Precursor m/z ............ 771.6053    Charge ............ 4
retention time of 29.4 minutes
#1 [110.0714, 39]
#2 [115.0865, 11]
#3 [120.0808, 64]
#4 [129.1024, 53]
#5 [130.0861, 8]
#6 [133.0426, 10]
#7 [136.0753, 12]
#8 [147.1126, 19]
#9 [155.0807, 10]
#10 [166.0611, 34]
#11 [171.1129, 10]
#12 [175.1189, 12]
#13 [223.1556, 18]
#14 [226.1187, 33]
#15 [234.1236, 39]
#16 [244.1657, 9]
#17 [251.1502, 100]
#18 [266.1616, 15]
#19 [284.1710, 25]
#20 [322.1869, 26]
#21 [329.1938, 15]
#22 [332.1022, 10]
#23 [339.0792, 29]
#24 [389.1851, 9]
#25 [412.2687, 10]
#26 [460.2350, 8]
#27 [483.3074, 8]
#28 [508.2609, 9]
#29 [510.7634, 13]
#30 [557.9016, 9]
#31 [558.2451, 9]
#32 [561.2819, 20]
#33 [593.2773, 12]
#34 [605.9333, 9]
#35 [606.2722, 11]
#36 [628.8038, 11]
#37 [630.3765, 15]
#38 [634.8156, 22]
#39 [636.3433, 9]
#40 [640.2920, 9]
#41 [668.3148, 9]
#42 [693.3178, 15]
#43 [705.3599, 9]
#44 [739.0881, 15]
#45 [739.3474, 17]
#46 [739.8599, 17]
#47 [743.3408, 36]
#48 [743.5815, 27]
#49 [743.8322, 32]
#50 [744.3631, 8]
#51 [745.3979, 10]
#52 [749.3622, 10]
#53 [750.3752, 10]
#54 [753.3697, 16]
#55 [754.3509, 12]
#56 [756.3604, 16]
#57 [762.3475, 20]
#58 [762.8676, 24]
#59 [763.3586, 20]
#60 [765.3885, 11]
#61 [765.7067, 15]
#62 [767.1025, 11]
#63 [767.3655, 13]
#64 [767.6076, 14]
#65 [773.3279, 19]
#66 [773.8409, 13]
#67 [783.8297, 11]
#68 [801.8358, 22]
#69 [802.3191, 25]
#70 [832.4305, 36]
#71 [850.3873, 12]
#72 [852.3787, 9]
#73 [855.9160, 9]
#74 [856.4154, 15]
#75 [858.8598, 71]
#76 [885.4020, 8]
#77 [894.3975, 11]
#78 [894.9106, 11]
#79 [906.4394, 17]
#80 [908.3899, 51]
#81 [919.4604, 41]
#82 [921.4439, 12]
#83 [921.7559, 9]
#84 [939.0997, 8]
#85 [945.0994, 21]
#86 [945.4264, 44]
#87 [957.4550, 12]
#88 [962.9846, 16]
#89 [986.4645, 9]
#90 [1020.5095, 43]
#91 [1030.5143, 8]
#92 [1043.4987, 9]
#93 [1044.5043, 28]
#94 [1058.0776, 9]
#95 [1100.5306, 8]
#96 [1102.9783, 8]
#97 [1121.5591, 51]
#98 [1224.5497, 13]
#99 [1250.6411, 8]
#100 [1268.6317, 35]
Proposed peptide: IHAGEKPFSC[Carbamidomethyl]EEC[Carbamidomethyl]GNVFTTSSDFAKHK
Conf.: 0.99
Molecular formula: C133H199N37O44S2; Calculated monoisotopic mass: 3082.3913 Da; Cleavages seen: 18 of 26; Measured neutral mass: 3082.392 Da
Identified fragments:
251.1502,b2+
858.8598,b15++
120.0808,Imm-F
129.1024,y1-H2O+
1121.5591,y10+
908.3899,b16++
945.4264,y25+++ isotope
1020.5095,y9+
919.4604,y8+
110.0714,Imm-H
832.4305,y7+
1268.6317,y11+
322.1869,b3+
284.1710,y2+
634.8156,y11++
801.8358,b14++
945.0994,y25+++
561.2819,y10++
147.1126,y1+
773.3279,b13++
223.1556,a2+
693.3178,b12++
630.3765,y5+
266.1616,y2-H2O+
510.7634,y9++
1224.5497,y21++
606.2722,b16+++ isotope
767.1025,parent-H2O++++
332.1022,internal C[Carbamidomethyl]GN
412.2687,y3+
745.3979,y6+
133.0426,Imm-C(cam)
636.3433,b6+
605.9333,b16+++
483.3074,y4+
460.2350,y8++
130.0861,y1-NH3+

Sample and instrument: Experimental condition: run type: standard. Acquired with HCD fragmentation. Source: synthetic peptides.